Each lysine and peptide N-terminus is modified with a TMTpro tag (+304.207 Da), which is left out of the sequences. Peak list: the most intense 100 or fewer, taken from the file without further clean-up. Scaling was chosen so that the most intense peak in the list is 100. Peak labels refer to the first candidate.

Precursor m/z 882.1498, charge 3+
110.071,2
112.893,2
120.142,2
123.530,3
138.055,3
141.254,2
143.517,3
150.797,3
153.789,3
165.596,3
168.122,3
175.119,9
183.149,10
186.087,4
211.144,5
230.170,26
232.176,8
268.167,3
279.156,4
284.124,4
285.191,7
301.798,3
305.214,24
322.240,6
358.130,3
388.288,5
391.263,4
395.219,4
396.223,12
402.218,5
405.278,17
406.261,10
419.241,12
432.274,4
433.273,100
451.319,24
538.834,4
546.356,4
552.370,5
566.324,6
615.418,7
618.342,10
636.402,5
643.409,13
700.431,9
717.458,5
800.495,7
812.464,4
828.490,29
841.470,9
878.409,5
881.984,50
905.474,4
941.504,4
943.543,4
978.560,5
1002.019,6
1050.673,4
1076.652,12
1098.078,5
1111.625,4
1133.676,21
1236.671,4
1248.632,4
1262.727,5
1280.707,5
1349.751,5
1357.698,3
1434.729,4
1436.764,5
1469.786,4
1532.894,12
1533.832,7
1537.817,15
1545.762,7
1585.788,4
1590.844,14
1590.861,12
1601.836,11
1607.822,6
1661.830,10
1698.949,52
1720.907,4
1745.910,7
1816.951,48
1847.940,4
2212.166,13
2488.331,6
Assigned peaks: 175.12 -> y1; 419.24 -> y3; 1076.65 -> y7; 538.83 -> y7^2; 1133.68 -> y8; 1262.73 -> y9; 1349.75 -> y10; 1533.83 -> y12; 1590.86 -> y13; 1816.95 -> y15; 2212.17 -> y19; 433.27 -> b1; 643.41 -> b3; 700.43 -> b4; 828.49 -> b5; 402.22 -> y3-17; 1098.08 -> y19-17^2; 405.28 -> a1; 615.42 -> a3; 800.50 -> a5; 183.15 -> internal PI-28; 186.09 -> internal GQ; 211.14 -> internal PI; 268.17 -> internal PIG; 284.12 -> internal PEG; 396.22 -> internal PIGQ; 305.21 -> cleaved tag
Assignment: QPIGQPEGPSSEGPGAKPFR (0.99)
Mods: only the fixed ones
Formula: C105[13C]14H188N28[15N]4O35
Theoretical neutral mass: 2643.4266 Da
Precursor mass error: +0.4 ppm
Backbone bonds with an ion: 12 of 19
Precursor neutral mass: 2643.428 Da
Order taken from the database: P2-I3, P6-E7, P9-S10, P14-K17, P18-F19

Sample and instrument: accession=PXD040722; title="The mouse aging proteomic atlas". The sample was taken from Mus musculus. Tissue pulverised in liquid nitrogen; whole-tissue lysate in Laemmli buffer or low-soluble fraction after SDS/water washes; S-Trap trypsin digestion, TMT16plex labelling, high-pH RP fractionation; nano-LC C18 on Orbitrap Fusion Lumos, positive DDA. Recorded for this sample: strain: C57BL/6J; genotype: wild type; mixed in run: ages 6, 15, 24 and 30 months. Digestion of the proteins employed trypsin. Tandem mass spectra were obtained on Orbitrap Fusion Lumos.